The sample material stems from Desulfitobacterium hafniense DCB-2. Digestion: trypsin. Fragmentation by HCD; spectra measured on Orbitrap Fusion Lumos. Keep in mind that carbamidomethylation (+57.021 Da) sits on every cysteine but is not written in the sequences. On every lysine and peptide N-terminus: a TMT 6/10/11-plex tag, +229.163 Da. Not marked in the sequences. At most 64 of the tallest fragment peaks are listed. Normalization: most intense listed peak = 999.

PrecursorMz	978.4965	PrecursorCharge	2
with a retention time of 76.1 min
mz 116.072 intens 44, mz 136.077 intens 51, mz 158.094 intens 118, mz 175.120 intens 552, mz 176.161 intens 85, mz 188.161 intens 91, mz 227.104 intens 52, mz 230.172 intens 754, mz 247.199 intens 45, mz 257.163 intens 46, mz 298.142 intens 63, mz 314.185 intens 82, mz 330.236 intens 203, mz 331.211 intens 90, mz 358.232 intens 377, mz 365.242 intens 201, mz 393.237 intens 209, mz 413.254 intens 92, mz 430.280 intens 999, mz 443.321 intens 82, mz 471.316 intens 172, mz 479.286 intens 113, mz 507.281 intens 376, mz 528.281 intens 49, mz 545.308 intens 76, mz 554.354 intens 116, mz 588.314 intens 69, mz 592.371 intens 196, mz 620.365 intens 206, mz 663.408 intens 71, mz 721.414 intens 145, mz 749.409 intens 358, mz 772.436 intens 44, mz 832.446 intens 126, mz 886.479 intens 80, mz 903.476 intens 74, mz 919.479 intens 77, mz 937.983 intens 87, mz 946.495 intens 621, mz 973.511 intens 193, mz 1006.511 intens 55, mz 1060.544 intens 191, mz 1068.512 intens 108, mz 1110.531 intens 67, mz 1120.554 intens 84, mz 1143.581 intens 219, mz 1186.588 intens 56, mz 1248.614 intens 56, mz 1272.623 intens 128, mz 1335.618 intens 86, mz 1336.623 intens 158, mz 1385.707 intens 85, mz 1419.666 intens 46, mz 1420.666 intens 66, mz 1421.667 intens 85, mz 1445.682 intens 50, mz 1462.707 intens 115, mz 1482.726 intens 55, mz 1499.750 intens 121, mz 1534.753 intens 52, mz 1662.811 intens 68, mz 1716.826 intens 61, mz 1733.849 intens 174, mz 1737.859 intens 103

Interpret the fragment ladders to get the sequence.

Precursor record: m/z 978.4965 | charge 2+ | neutral mass 1954.978 Da.

y ions read from the C-terminal end; the starting point is water plus a proton (19.018):
y1 175.120: +156.102 = R
y? 331.211: +156.091 = a gap (could be R, or G + V, in either order)
y? 430.280: +99.069 = V
y? 545.308: +115.028 = D
y? 772.436: +227.128 = a gap (could be A + R, or L/I + N, or Q + V, in either order)
y? 886.479: +114.043 = N
y? 973.511: +87.032 = S
y? 1060.544: +87.033 = S
y? 1336.623: +276.079 = a gap (could be E + M(+15.99), in either order)
Last y ion to MH+: 619.36 = unidentified residues

Start at 1.007 (a proton) and follow the b series from the N-terminus:
b1 393.237: +392.230 = Y with the terminal +229.16
b2 507.281: +114.044 = N
b3 620.365: +113.084 = L/I
b4 749.409: +129.044 = E

b 749.409 plus y 1060.544 differs from the neutral mass plus two protons by 147.04 = M(+15.99)

The steps fix YNLEM[Oxidation]SSN[gap 227.128]DV[gap 156.091]R, where a mass stands for residues that they leave open. L stands for leucine or isoleucine, which have the same mass.

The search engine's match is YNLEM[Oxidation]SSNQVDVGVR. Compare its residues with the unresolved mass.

227.128: QV, 227.127 by calculation
156.091: GV, 156.090 by calculation
Whole peptide: calculated 1954.962 Da, measured 1954.978.

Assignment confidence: very high
Fragment ions:
175.120  y1
331.211  y3
430.280  y4
545.308  y5
772.436  y7
886.479  y8
973.511  y9
1060.544  y10
1336.623  y12
393.237  b1
507.281  b2
620.365  b3
749.409  b4
158.094  y1-17
257.163  y2-17
314.185  y3-17
413.254  y4-17
528.281  y5-17
1143.581  y11-64
1272.623  y12-64
1385.707  y13-64
1499.750  y14-64
832.446  b5-64
919.479  b6-64
1006.511  b7-64
1120.554  b8-64
1248.614  b9-64
1462.707  b11-64
365.242  a1
479.286  a2
592.371  a3
721.414  a4
946.495  prec-64(2+)
136.077  imm. Y
230.172  whole tag